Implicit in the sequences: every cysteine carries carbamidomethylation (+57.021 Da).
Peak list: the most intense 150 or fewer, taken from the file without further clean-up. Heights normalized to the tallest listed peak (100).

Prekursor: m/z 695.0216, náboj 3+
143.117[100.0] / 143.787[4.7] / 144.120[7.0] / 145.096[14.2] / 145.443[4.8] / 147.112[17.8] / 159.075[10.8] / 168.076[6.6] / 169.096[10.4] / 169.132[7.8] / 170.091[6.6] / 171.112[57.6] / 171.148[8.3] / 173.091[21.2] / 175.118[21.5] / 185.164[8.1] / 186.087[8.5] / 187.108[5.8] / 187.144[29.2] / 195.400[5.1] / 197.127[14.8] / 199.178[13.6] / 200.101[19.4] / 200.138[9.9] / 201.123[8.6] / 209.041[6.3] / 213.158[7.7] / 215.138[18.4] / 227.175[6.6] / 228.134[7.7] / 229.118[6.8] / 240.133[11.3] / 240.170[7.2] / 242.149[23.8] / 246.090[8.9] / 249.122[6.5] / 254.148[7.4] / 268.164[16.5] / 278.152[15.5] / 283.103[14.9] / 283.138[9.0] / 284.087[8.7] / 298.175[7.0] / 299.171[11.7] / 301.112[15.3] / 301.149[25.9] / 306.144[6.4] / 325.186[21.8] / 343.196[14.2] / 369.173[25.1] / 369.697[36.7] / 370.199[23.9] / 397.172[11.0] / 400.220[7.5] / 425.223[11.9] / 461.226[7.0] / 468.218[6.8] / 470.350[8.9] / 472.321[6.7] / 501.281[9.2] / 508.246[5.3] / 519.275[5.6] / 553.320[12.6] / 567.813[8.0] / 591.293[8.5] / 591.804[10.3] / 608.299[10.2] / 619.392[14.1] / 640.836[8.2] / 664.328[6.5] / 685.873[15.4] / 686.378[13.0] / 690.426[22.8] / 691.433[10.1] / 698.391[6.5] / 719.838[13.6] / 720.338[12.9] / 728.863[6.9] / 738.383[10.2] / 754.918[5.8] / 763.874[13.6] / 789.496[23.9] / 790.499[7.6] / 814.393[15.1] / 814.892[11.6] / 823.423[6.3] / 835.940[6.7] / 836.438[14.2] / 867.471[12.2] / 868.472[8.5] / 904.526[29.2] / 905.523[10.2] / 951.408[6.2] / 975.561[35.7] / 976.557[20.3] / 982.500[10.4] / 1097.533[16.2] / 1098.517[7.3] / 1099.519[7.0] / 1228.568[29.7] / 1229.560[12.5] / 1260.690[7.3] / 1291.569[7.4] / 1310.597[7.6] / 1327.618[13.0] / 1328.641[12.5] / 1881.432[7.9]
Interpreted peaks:
a2 143.117
a2 13C 144.120
y1 147.112
b2 171.112
b3 242.149
y2 278.152
internal TAQ-H2O 283.138
internal AQV 299.171
internal TAQ 301.149
b4-H2O 325.186
b4 343.196
internal TAQV 400.220
y3 425.223
y4 553.320
y11^2 664.328
y12-NH3^2 719.838
y12-NH3^2 13C 720.338
y13^2 763.874
y14^2 814.393
y14^2 13C 814.892
y7 867.471
y7 13C 868.472
y8 982.500
y9 1097.533
y10 1228.568
y11-NH3 1310.597
y11 1327.618
Peptide: GLATITAQVMDDAKDKFMK
Confidence: firm
Modified residues: none | Error: -2.9 ppm | Backbone bonds with an ion: 14 of 18 | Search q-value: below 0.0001 | Species: Nitrospira moscoviensis | Measured neutral mass: 2082.043 Da

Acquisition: Species of origin: Nitrospira moscoviensis. Recorded for this sample: run type: fraction series; strain: M-1; genome: NZ_CP011801.1; material: cells; medium: NOB mineral salts medium with nitrite; setting: membrane bioreactor, steady state; extract: soluble protein fraction, high pH reversed-phase fractionated; fraction: high pH fraction 6. Digestion was done with trypsin. The measurements were made on Q Exactive.